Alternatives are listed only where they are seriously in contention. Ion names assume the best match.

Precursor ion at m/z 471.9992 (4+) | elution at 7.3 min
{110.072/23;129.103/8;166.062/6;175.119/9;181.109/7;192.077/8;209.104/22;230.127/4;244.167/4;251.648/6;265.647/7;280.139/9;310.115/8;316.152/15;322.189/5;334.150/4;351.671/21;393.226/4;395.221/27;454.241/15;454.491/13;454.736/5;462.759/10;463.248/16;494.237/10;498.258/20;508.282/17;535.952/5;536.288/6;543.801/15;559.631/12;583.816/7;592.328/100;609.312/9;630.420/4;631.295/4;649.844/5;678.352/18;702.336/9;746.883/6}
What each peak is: y1 +R = 175.119, y5 = 609.312, y8++ +HRI = 508.282, y9++ +A = 543.801, y10++ +P = 592.328, y10+++ = 395.221, y11++ +D = 649.844, y12++ +G = 678.352, y13++ +H = 746.883, y13+++ = 498.258, y14+++ +L = 535.952, y15+++ +A = 559.631, y16++++ +H = 454.241, b2 +AH = 209.104, b3 +A = 280.139, b4 +L = 393.226, b5++ +H = 265.647, b7 +GD = 702.336, b7++ = 351.671, y10-NH3++ = 583.816, a2 = 181.109, int. HGD = 310.115, int. HAL = 322.189, H immonium = 110.072, y16++++ 13C = 454.491, y14+++ 13C = 536.288
Proposed sequence: AHALHGDPAHRIPAHER (very strong)
Mods: none
Chemical formula: C81H125N31O22
Calculated monoisotopic mass: 1883.9615 Da
Precursor mass error: +3.3 ppm
Share of listed intensity explained: 80%
Organism: Nitratidesulfovibrio vulgaris
Measured neutral mass: 1883.968 Da
Order taken from the database: H10-I12, P13-E16

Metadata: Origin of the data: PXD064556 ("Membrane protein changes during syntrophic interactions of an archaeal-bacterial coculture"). Species in the dataset: Nitratidesulfovibrio vulgaris str. Hildenborough and Methanococcus maripaludis S2. The sample: material: whole cells; medium: CCMA medium, anaerobic, 37 °C; time: stationary phase. Proteins were subjected to digestion with trypsin. Fragment spectra were generated by HCD and measured on Orbitrap Exploris 480.